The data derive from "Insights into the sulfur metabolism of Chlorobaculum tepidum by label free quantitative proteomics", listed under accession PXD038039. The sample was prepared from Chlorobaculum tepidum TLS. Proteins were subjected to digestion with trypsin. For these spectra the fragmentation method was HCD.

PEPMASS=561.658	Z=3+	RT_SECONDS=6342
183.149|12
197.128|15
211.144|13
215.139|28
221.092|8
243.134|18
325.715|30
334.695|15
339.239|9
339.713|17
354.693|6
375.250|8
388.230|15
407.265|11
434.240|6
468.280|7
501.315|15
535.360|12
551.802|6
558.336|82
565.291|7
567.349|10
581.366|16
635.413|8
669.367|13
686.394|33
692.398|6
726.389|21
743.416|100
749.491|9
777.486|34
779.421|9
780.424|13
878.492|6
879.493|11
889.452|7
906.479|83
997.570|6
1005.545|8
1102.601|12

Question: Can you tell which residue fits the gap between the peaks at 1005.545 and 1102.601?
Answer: The observed gap, 97.056, agrees with the residue mass of proline (P), 97.053.

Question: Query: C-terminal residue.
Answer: R = arginine.

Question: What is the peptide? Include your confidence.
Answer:
1. LEKPLPVYGQGLNVR (0.99)

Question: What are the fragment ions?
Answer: 183.149 [int PL-CO], 197.128 [int PV], 211.144 [int PL], 215.139 [a2], 221.092 [int YG], 243.134 [b2], 339.239 [int KPL], 339.713 [b6^2+], 388.230 [y3], 407.265 [int PLPV], 468.280 [b4], 501.315 [y4], 551.802 [y10^2+], 558.336 [y5], 581.366 [b5], 669.367 [y6-NH3], 686.394 [y6], 726.389 [y7-NH3], 743.416 [y7], 749.491 [a7], 777.486 [b7], 889.452 [y8-NH3], 906.479 [y8], 997.570 [b9], 1005.545 [y9], 1102.601 [y10]

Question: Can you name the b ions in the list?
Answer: b2, b4, b5, b6, b7 and b9.